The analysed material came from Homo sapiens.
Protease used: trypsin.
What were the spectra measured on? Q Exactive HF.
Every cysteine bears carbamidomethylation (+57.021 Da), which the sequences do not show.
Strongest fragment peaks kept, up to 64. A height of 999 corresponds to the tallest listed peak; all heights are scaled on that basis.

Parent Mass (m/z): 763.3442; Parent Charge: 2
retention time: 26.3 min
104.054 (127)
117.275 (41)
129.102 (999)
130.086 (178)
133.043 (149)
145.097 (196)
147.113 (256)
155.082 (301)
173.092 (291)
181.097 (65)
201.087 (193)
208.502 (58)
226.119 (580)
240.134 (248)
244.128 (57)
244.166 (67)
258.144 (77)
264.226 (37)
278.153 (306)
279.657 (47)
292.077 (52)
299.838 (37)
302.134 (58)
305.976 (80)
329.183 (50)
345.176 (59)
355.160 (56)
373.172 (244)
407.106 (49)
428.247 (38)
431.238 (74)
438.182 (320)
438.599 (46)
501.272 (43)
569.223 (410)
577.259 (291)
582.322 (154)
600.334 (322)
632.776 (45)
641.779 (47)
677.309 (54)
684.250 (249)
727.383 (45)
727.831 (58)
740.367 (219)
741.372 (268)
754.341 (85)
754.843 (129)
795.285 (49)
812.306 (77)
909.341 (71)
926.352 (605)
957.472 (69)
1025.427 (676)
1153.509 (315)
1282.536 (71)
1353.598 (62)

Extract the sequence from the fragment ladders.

With m/z 763.3442 and charge 2+, the precursor has a neutral mass of 1524.674 Da.

y series read C-terminus first; origin at water plus a proton (19.018):
y1 147.113: +128.095 = K
y2 278.153: +131.040 = M
y3 438.182: +160.029 = C(+57.02)
y4 569.223: +131.041 = M
y5 684.250: +115.027 = D
y6 812.306: +128.056 = Q
y7 926.352: +114.046 = N
y8 1025.427: +99.075 = V
y9 1153.509: +128.082 = K
y10 1282.536: +129.027 = E
Remainder from the last y ion to MH+: 243.15 = possibly R + S

The b ions, taken from the N-terminus, build up from a proton (1.007):
b2 173.092: +172.085 = possibly A + T
b3 244.128: +71.036 = A
b4 373.172: +129.044 = E
b5 501.272: +128.100 = K
b6 600.334: +99.062 = V
b? 957.472: +357.138 = an unassigned stretch

Result: [172.085 Da]AEKVNQDMCMK, incomplete where a mass is shown.

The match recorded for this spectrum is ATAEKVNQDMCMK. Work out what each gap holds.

172.085 Da is AT, whose residues add up to 172.085.
The peptide's calculated mass is 1524.673 Da.

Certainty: almost certain
Fragment assignments:
104.054,immonium M
129.102,y1-H2O
130.086,y1-NH3
133.043,immonium C(cam)
145.097,a2
147.113,y1
155.082,b2-H2O
173.092,b2
201.087,int(AE)
226.119,b3-H2O
240.134,int(EK-H2O)
244.128,b3
258.144,int(EK)
278.153,y2
292.077,int(MC)
302.134,int(TAE)
329.183,int(AEK)
345.176,a4
355.160,b4-H2O
373.172,b4
407.106,int(DMC)
428.247,int(AEKV)
438.182,y3
501.272,b5
569.223,y4
577.259,y9++
582.322,b6-H2O
600.334,b6
632.776,y10-H2O++
641.779,y10++
677.309,y11++
684.250,y5
727.831,y12++
754.341,prec-H2O++
754.843,prec-NH3++
795.285,y6-NH3
812.306,y6
909.341,y7-NH3
926.352,y7
957.472,b9
1025.427,y8
1153.509,y9
1282.536,y10
1353.598,y11